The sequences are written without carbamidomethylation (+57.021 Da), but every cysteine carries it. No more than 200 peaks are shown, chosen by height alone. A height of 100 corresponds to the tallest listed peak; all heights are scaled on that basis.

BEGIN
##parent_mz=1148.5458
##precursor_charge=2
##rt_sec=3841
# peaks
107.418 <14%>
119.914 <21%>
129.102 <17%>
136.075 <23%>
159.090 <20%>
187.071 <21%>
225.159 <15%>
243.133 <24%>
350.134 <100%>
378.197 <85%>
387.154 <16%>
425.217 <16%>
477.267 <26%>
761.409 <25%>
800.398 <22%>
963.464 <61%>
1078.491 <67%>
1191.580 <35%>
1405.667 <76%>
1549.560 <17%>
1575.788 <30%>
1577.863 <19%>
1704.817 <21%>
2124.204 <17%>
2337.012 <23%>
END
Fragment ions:
| m/z | ion |
|---|---|
| 129.10 | y1-H2O |
| 136.08 | Y immonium |
| 187.07 | int. GE |
| 243.13 | int. EL |
| 350.13 | b3 |
| 378.20 | y4 |
| 477.27 | y5 |
| 761.41 | y8 |
| 963.46 | y10 |
| 1078.49 | y11 |
| 1191.58 | y12 |
| 1405.67 | y14 |
| 1575.79 | y16 |
| 1704.82 | y17 |
Suggested sequence: YGELEEGIDVLDSDGNLVGSSK (strong)
Mods: none
Formula: C97H154N24O40
Calculated monoisotopic mass: 2295.0754 Da
Share of listed intensity explained: 76%
Bond coverage: 10 of 21
From protein: Sideroflexin-5 (SFXN5, Q8TD22)
Protein positions: 221-242
Observed mass: 2295.077 Da
Order not fixed by the main ion series: Y1-E3, L4-E5, G7-I8, D9-V10, S13-D14, G15-L17, G19-K22

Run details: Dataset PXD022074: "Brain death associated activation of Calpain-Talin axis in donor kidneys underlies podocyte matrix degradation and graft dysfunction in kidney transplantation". The material is from Homo sapiens. Sample conditions: run type: fraction series; material: kidney cortex biopsy, pooled; fraction: gel slice 16. Digestion was done with trypsin. The instrument in this experiment was Q Exactive HF.